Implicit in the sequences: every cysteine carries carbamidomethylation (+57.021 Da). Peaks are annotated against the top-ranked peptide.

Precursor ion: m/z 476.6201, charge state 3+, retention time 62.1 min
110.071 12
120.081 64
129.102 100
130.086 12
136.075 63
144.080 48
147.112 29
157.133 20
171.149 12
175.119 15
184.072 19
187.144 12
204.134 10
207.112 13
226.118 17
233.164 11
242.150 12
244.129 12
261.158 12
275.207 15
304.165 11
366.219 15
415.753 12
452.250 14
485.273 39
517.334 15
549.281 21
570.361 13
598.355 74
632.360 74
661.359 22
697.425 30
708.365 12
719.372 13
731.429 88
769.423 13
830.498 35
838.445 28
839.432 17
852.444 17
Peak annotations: 147.112 (y1 +K), 275.207 (y2 +K), 517.334 (y4 +EL), 632.360 (y5 +D), 731.429 (y6 +V), 366.219 (y6++), 830.498 (y7 +V), 415.753 (y7++), 244.129 (b2 +DK), 485.273 (b5 +LAG), 598.355 (b6 +I), 697.425 (b7 +V), 129.102 (y1-H2O), 130.086 (y1-NH3), 226.118 (b2-H2O), 570.361 (a6), 242.150 (LAG internal)
Putative peptide: DKLAGIVVDELKK (99%)
Elemental formula: C64H114N16O20; Monoisotopic mass: 1426.8395 Da; Mass error: -0.7 ppm; Matched intensity: 55%; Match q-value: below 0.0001; Residues whose order the peaks leave open: D1-K2, L3-G5, E10-L11

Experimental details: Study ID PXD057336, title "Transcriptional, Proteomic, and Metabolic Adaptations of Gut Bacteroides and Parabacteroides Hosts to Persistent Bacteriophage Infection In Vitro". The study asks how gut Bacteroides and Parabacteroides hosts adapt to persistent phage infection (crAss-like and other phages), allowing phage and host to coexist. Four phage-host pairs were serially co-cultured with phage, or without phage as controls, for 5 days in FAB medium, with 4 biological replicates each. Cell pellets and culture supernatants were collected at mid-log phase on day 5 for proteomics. Protein cleavage by trypsin. How were the spectra acquired? On Orbitrap Exploris 480, using HCD.